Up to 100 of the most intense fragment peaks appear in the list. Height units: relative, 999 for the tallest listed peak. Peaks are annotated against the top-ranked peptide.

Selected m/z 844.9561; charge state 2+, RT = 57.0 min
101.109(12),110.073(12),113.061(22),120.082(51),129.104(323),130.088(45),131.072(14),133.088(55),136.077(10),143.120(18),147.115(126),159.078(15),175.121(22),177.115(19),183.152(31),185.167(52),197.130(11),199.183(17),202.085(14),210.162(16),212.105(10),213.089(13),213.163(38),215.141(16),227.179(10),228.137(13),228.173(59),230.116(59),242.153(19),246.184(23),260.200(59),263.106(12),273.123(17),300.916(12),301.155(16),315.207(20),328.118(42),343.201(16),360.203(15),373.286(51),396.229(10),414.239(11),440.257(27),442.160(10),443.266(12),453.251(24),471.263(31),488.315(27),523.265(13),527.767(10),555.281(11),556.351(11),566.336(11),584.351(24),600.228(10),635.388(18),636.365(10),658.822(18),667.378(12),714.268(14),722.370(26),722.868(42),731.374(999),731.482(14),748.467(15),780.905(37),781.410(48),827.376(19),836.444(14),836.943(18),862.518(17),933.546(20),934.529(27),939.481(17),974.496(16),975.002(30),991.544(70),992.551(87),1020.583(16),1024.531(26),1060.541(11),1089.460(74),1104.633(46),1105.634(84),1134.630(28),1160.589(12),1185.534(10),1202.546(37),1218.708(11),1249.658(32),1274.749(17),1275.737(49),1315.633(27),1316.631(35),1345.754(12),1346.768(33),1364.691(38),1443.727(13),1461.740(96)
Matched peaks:
147.115 → y1 +K
260.200 → y2 +I
373.286 → y3 +L
488.315 → y4 +D
635.388 → y5 +F
748.467 → y6 +L
862.518 → y7 +N
933.546 → y8 +A
1020.583 → y9 +S
1134.630 → y10 +N
1249.658 → y11 +D
1364.691 → y12 +N(+0.98)
1461.740 → y13 +P
731.374 → y13^2
780.905 → y14^2 +V
228.173 → b2 +KV
440.257 → b4 +PN(+0.98)
555.281 → b5 +D
527.767 → b10^2
1316.631 → b12 +FD
658.822 → b12^2
129.104 → y1-H2O
130.088 → y1-NH3
1443.727 → y13-H2O
722.370 → y13-H2O^2
722.868 → y13-NH3^2
210.162 → b2-H2O
101.109 → a1
836.444 → precursor-NH3^2
159.078 → int. SA
197.130 → int. VP
199.183 → int. LI-CO
202.085 → int. NS
213.089 → int. PN(+0.98)
227.179 → int. LI
228.137 → int. NL
263.106 → int. FD
273.123 → int. NSA
328.118 → int. PN(+0.98)D
442.160 → int. PN(+0.98)DN
120.082 → Imm-F
781.410 → y14^2 iso1
836.943 → precursor-NH3^2 iso1
Candidate peptides: {"KVPN(+0.98)DNSANLFDLIK": "confident, 99%"}
Chemical formula: C75H121N19O25 | Monoisotopic mass: 1687.8781 Da | Precursor mass error: +11.6 ppm | Intensity explained: 64% | Bonds covered: 14 of 14 | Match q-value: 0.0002 | Organism: Leuconostoc gelidum

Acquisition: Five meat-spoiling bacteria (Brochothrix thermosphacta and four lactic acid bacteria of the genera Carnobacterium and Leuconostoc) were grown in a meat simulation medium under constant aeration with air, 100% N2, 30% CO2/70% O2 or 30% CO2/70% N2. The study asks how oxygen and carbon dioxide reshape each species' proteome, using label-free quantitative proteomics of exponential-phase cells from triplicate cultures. Recorded for this sample: material: bacterial cells; medium: meat simulation medium; time: exponential growth phase. The digesting enzyme was trypsin. Fragmentation by HCD; spectra measured on Q Exactive HF-X.